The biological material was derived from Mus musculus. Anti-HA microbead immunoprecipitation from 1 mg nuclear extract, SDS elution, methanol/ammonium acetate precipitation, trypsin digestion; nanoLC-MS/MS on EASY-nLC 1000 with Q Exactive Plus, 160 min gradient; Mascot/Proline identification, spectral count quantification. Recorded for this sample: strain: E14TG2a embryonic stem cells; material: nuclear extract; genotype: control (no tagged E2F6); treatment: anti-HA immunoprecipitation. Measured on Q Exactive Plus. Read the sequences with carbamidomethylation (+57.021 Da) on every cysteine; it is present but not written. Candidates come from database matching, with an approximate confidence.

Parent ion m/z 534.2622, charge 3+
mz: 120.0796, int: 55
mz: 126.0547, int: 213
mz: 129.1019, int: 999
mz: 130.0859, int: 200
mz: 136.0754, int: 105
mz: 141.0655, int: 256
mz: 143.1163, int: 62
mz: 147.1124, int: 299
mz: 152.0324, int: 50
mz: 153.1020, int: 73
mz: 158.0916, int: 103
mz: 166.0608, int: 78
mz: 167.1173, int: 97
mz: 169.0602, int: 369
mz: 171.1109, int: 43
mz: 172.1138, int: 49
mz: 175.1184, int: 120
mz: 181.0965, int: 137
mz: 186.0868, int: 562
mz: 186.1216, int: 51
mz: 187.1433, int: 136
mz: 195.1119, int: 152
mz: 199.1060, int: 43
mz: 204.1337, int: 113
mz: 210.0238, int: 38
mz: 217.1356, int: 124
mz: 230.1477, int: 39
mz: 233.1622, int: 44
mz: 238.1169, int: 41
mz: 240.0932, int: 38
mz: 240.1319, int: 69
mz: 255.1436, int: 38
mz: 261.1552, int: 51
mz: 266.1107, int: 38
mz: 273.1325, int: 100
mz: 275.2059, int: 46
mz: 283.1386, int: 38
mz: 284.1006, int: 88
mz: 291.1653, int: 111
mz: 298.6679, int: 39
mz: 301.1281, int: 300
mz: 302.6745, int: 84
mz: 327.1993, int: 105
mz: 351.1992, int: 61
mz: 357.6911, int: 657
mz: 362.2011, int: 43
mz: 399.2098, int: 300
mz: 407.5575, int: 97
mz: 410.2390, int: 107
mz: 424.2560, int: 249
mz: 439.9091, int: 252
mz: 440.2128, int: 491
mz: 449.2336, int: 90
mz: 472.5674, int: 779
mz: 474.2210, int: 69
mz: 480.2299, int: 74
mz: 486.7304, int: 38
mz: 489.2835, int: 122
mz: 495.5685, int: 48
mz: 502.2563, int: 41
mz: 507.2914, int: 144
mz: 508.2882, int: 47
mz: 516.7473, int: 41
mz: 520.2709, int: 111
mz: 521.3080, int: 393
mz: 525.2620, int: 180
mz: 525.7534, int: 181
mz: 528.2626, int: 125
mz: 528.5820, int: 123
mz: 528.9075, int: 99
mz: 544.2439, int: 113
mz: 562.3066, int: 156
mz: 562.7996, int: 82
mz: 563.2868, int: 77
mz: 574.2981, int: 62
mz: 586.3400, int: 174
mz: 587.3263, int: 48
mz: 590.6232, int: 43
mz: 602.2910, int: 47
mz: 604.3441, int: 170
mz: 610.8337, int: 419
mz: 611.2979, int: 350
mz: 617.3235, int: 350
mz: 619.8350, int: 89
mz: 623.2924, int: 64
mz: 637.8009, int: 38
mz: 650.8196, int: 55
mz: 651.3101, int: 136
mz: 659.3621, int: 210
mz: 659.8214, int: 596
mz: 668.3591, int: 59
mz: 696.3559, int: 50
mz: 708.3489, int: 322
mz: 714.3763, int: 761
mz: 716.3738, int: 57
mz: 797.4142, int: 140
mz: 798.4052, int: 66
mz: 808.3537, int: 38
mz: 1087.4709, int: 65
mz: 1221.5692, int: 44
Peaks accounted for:
129.10,y1-H2O
472.57,y14^3
714.38,y8
357.69,y8^2
659.82,y13^2
186.09,b2
440.21,y13^3
610.83,y13-H3PO4^2
521.31,int. PPPTK
169.06,b2-NH3
611.30,y12^2
617.32,y7
708.35,y14^2
399.21,y9-H3PO4^2
147.11,y1
424.26,int. PPTK
659.36,y14-H3PO4^2
130.09,y1-NH3
562.31,y12-H3PO4^2
195.11,int. PP
797.41,y9-H3PO4
181.10,int. PT-H2O
651.31,y13-NH3^2
528.26,p-H2O^3
528.58,p-NH3^3
204.13,y2
520.27,y6
291.17,y3
327.20,int. PTK
158.09,a2
528.91,p-NH3^3 M+1
167.12,int. PP-CO
449.23,y5
562.80,y12-H3PO4^2 M+1
798.41,y9-H3PO4 M+1
716.37,y15-H3PO4^2
650.82,y13-H2O^2
186.12,y2-H2O
602.29,y12-H2O^2
362.20,y4
171.11,int. PT-CO
199.11,int. PT
502.26,y6-H2O
230.15,int. TK
283.14,b3
255.14,a3
266.11,b3-NH3
Peptide matches:
* ANPPPTKT(+79.97)PPASASGK, 0.95
Intensity explained: 69%
From protein: Treacle protein (Tcof1, O08784)
Location: 692-707
Taxon: Mus musculus
Neutral mass: 1599.765 Da